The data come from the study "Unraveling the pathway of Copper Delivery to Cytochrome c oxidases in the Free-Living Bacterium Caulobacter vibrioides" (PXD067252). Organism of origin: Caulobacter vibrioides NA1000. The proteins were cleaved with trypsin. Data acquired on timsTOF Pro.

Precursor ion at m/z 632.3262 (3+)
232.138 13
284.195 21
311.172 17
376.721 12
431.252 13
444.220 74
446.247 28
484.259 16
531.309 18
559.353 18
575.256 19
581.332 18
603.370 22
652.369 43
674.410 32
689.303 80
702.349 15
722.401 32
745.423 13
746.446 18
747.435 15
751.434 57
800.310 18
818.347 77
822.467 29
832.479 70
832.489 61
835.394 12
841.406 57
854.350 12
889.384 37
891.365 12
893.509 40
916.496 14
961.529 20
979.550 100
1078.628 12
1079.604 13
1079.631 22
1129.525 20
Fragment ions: y2+ +GR at 232.138 | y4+ +PD at 444.220 | y5+ +M at 575.256 | y6+ +N at 689.303 | y7+ +E at 818.347 | y8+ +A at 889.384 | b6+ at 581.332 | b7+ +A at 652.369 | b8+ +V at 751.434 | b9+ +A at 822.467 | b10+ +A at 893.509
Interpretation: APVDVVAVAALAENMPDGR (0.99)
Modifications: none
Monoisotopic mass: 1893.9618 Da
Mass error: -2.7 ppm
Matched intensity: 40%
Bond coverage: 11 of 18
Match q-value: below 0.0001
Order not shown by the fragments: A1-V6, P16-D17, G18-R19
Looks chimeric with: IAVFSAAETLLK, 2+, precursor 631.87. Ions: b3+ at 284.195 | y5+ at 603.370 | y6+ at 674.410 | y8+ at 832.479 | y9+ at 979.550